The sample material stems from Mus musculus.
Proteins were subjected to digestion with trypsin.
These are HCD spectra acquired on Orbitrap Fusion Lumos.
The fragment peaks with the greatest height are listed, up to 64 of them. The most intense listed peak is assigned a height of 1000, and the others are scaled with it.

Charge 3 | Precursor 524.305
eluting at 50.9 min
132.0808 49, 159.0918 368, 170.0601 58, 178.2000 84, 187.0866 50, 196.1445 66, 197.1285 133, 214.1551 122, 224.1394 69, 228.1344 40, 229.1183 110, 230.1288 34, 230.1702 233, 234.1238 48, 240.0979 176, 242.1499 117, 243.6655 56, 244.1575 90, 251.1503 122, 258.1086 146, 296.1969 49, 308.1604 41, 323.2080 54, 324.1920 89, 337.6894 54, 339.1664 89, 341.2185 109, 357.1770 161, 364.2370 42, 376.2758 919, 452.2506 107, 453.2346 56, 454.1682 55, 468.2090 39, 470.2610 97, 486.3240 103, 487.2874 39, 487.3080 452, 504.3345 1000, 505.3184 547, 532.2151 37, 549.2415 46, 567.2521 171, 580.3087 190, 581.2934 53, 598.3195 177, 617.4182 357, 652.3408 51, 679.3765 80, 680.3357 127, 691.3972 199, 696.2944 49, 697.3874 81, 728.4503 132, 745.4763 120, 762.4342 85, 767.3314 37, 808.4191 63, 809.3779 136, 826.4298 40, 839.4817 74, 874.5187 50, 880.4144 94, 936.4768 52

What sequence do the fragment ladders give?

The precursor m/z of 524.305 at charge 3+ translates to a neutral mass of 1569.893 Da.

With water plus a proton (19.018) as the starting point, the y ladder from the C-terminus reads:
y1 376.2758: +357.2580 = K(+229.16)
y2 504.3345: +128.0587 = Q
y3 617.4182: +113.0837 = L/I
y4 745.4763: +128.0581 = Q
y5 874.5187: +129.0424 = E
The gap from the last y ion to the whole peptide (MH+) is 696.38, which corresponds to residues not identified by this step

From the N-terminus, the b series, with one proton (1.007) as its origin:
b2 242.1499: +241.1426 = a gap (could be L/I + Q, in either order)
b3 341.2185: +99.0686 = V
b4 470.2610: +129.0425 = E
b5 598.3195: +128.0585 = Q
b6 697.3874: +99.0679 = V
b7 826.4298: +129.0424 = E

That gives <241.1426>VEQVEQLQK[+229.1629]; these steps do not settle the rest. Each L may be isoleucine.

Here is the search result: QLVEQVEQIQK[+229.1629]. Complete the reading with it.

QL weighs 241.143, for the gap of 241.1426.
The whole peptide comes to 1569.893 Da, against 1569.893 measured.

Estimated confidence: 99%
Interpreted peaks: y1 376.2758; y2 504.3345; y3 617.4182; y4 745.4763; y5 874.5187; b2 242.1499; b3 341.2185; b4 470.2610; b5 598.3195; b6 697.3874; b7 826.4298; y2-H2O 486.3240; y2-NH3 487.3080; y2-NH3++ 244.1575; y4-NH3 728.4503; b2-H2O 224.1394; b3-H2O 323.2080; b3-NH3 324.1920; b4-H2O 452.2506; b4-NH3 453.2346; b5-H2O 580.3087; b5-NH3 581.2934; b6-H2O 679.3765; b7-H2O 808.4191; b8-H2O 936.4768; a2 214.1551; int QV 228.1344; int VE 229.1183; int EQ-H2O 240.0979; int EQ 258.1086; int VEQ-H2O 339.1664; int VEQ 357.1770; tag ion 230.1702